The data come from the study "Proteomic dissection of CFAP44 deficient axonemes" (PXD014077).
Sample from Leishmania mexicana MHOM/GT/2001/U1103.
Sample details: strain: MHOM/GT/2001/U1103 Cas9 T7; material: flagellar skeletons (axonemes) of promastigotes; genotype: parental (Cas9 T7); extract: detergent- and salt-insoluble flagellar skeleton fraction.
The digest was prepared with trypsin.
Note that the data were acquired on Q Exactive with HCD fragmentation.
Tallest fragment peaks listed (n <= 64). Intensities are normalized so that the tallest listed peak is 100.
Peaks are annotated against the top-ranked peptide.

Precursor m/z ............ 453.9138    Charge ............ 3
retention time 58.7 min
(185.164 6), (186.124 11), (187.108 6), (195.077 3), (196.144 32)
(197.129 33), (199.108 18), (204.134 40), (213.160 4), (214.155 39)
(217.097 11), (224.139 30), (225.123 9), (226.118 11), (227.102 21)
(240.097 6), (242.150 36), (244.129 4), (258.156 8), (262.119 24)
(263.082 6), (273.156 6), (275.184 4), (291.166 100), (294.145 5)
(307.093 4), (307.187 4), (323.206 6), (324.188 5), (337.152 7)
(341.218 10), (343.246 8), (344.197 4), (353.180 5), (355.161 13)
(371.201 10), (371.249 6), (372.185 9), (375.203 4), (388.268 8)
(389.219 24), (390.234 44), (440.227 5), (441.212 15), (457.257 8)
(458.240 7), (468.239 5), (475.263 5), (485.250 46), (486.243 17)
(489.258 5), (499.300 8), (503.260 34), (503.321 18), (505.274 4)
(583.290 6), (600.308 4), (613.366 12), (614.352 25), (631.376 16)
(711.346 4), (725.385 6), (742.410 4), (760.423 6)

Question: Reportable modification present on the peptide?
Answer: No, there is none to report.

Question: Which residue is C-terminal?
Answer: That is lysine (K).

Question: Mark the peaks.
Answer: y2 +GK at 204.134, y3 +S at 291.166, y4 +V at 390.234, y5 +L at 503.321, y6 +Q at 631.376, y7 +E at 760.423, b2 +QL at 242.150, b3 +F at 389.219, b4 +N at 503.260, b5 +P at 600.308, y2-H2O at 186.124, y2-NH3 at 187.108, y3-H2O at 273.156, y6-H2O at 613.366, y6-NH3 at 614.352, y6-H2O 2+ at 307.187, y7-H2O at 742.410, b2-H2O at 224.139, b2-NH3 at 225.123, b4-H2O at 485.250, b5-NH3 at 583.290, b6-H2O at 711.346, a2 at 214.155, a4 at 475.263, int. LV-CO at 185.164, int. PE-CO at 199.108, int. LV at 213.160, int. VSG-H2O at 226.118, int. PE at 227.102, int. VSG at 244.129, int. FN at 262.119, int. PEQ-H2O at 337.152, int. QLV at 341.218, int. PEQ at 355.161, int. LFN at 375.203

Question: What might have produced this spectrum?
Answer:
1) QLFNPEQLVSGK, probability 0.99

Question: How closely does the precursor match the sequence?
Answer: The mass error is +0.1 ppm, as the calculated m/z is 453.9137.

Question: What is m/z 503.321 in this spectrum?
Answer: m/z 503.321 corresponds to y5, i.e. the last 5 residues (LVSGK), charge 1+.

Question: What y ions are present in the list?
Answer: y2, y3, y4, y5, y6 and y7.

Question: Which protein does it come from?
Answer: Tubulin alpha chain (LMXM_13_0280, E9AP62), residues 182 to 193 (shared; other genes: 1).